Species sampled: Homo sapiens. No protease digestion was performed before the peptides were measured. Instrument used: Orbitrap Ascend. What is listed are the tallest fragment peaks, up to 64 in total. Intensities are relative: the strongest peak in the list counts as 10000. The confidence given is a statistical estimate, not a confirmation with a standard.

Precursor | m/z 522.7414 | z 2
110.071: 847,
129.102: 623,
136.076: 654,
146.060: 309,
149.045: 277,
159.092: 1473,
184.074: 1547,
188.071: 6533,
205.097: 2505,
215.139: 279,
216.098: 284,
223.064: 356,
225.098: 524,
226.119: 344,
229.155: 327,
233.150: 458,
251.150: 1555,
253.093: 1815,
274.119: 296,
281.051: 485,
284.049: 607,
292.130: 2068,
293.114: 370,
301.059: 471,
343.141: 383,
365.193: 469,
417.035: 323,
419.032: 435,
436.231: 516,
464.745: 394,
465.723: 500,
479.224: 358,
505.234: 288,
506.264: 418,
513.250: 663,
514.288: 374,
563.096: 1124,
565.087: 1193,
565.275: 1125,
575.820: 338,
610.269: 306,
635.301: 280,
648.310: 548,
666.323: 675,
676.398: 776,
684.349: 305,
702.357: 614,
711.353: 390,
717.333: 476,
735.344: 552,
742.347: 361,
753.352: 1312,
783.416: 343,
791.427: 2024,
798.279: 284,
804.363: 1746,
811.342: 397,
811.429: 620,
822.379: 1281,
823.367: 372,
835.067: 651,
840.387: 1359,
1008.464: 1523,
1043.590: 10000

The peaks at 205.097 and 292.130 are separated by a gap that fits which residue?
The spacing of 87.033 matches serine (S), whose residue mass is 87.032.

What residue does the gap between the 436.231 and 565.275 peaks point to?
A residue mass of 129.043, that of glutamate (E), matches the observed gap of 129.044.

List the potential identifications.
LHNAETSSW (near certain)

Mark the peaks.
immonium H 110.071 | immonium W 159.092 | y1 205.097 | b2 251.150 | y2-H2O 274.119 | y2 292.130 | b3 365.193 | b4 436.231 | b5 565.275 | b6-H2O 648.310 | b6 666.323 | b7-H2O 735.344 | b7 753.352 | b8-H2O 822.379 | b8-NH3 823.367 | b8 840.387